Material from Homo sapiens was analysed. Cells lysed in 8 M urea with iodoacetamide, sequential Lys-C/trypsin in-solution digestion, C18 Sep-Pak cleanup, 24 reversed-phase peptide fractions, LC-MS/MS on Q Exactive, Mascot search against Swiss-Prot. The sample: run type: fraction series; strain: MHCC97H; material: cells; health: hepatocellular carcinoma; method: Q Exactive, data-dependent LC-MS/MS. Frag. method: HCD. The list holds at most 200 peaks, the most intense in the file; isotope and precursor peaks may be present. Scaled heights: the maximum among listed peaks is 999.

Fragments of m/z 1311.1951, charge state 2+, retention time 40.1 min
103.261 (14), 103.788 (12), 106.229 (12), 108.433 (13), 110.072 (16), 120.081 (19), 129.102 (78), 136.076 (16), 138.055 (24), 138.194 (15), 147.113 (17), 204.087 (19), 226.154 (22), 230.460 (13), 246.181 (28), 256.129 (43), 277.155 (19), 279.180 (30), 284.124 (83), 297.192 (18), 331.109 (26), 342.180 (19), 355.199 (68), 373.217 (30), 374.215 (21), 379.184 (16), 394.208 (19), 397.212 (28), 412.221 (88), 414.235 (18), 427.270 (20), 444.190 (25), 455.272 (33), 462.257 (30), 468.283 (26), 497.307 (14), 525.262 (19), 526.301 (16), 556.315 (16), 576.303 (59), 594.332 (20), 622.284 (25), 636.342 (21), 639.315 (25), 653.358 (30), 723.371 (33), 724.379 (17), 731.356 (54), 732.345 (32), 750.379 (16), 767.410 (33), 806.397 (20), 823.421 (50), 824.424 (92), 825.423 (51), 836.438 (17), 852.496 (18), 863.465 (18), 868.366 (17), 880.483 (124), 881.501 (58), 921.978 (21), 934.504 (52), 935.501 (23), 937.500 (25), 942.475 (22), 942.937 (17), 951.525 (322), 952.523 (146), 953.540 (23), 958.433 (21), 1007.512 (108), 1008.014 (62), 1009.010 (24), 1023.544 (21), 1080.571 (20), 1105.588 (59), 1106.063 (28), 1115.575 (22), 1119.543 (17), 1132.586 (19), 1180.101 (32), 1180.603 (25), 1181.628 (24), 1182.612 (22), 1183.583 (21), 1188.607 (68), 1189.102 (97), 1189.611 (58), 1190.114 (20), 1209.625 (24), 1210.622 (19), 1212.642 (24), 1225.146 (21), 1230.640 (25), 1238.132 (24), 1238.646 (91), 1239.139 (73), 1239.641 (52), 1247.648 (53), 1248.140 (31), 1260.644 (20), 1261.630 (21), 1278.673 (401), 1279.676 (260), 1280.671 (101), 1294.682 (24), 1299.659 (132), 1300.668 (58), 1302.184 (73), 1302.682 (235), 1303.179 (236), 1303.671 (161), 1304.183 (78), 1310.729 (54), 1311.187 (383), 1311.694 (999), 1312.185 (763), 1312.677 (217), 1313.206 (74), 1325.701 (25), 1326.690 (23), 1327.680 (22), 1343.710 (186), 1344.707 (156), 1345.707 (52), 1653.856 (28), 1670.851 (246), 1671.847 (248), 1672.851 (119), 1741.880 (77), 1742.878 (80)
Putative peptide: KPADLQNLAPGTHPPFITFNSEVK, probability 99%
Mods: none
Chemical formula: C120H185N31O35
Monoisotopic mass: 2620.3649 Da
Precursor error: +4.1 ppm
Intensity explained: 81%
Backbone bonds with an ion: 17 of 23
Organism: Homo sapiens
Observed mass: 2620.376 Da
Peak assignments: 147.113 is y(1) | 246.181 is y(2) | 462.257 is y(4) | 576.303 is y(5) | 723.371 is y(6) | 824.424 is y(7) | 937.500 is y(8) | 1181.628 is y(10) | 1278.673 is y(11) | 1670.851 is y(15) | 1741.880 is y(16) | 226.154 is b(2) | 297.192 is b(3) | 412.221 is b(4) | 653.358 is b(6) | 767.410 is b(7) | 880.483 is b(8) | 951.525 is b(9) | 1105.588 is b(11) | 1343.710 is b(13) | 1023.544 is b(19)^2 | 1080.571 is b(20)^2 | 1188.607 is b(22)^2 | 1238.132 is b(23)^2 | 129.102 is y(1)-H2O | 806.397 is y(7)-H2O | 1260.644 is y(11)-H2O | 1261.630 is y(11)-NH3 | 1653.856 is y(15)-NH3 | 1238.646 is y(23)-NH3^2 | 279.180 is b(3)-H2O | 394.208 is b(4)-H2O | 636.342 is b(6)-NH3 | 750.379 is b(7)-NH3 | 863.465 is b(8)-NH3 | 934.504 is b(9)-NH3 | 1325.701 is b(13)-H2O | 1115.575 is b(21)-NH3^2 | 1180.101 is b(22)-NH3^2 | 852.496 is a(8) | 1302.184 is precursor-H2O^2 | 1302.682 is precursor-NH3^2 | 1311.187 is precursor^2 | 256.129 is internal-PGT | 284.124 is internal-PAD | 342.180 is internal-PPF | 556.315 is internal-PPFIT | 110.072 is imm. H | 120.081 is imm. F | 724.379 is y(6) M+1 | 825.423 is y(7) M+1 | 935.501 is b(9)-NH3 M+1 | 952.523 is b(9) M+1 | 1180.603 is b(22)-NH3^2 M+1 | 1189.102 is b(22)^2 M+1 | 1189.611 is b(22)^2 M+2 | 1190.114 is b(22)^2 M+3 | 1239.139 is y(23)-NH3^2 M+1 | 1239.641 is y(23)-NH3^2 M+2 | 1279.676 is y(11) M+1 | 1280.671 is y(11) M+2 | 1303.179 is precursor-NH3^2 M+1 | 1303.671 is precursor-NH3^2 M+2 | 1304.183 is precursor-NH3^2 M+3 | 1311.694 is precursor^2 M+1 | 1312.185 is precursor^2 M+2 | 1312.677 is precursor^2 M+3 | 1344.707 is b(13) M+1 | 1345.707 is b(13) M+2 | 1671.847 is y(15) M+1 | 1672.851 is y(15) M+2 | 1742.878 is y(16) M+1